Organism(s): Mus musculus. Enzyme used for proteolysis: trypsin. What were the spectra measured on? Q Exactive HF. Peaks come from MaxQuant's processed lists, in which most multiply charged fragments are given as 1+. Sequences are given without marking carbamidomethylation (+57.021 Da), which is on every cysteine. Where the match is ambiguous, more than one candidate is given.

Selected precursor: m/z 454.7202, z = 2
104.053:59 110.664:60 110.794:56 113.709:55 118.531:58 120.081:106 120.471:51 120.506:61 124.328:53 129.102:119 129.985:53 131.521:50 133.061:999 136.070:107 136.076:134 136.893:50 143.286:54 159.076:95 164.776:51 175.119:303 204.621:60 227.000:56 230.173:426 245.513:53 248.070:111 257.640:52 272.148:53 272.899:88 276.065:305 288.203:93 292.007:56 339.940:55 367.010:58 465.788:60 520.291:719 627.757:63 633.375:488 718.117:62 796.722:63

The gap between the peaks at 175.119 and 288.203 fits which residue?
A residue mass of 113.084, that of leucine or isoleucine (L/I), matches the observed gap of 113.084.

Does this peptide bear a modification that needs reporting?
No, none.

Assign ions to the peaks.
175.12 → y1
288.20 → y2
520.29 → y4
633.38 → y5
276.07 → b2
248.07 → a2
104.05 → imm. M

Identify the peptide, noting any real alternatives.
DCLTMLR - 95%

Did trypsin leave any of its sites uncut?
No site was missed.

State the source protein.
Protein WWC2 (Wwc2, Q6NXJ0), residues 894 to 900.

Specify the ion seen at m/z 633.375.
The ion y5 gives the peak at m/z 633.375; it corresponds to the last 5 residues (LTMLR), charge 1+.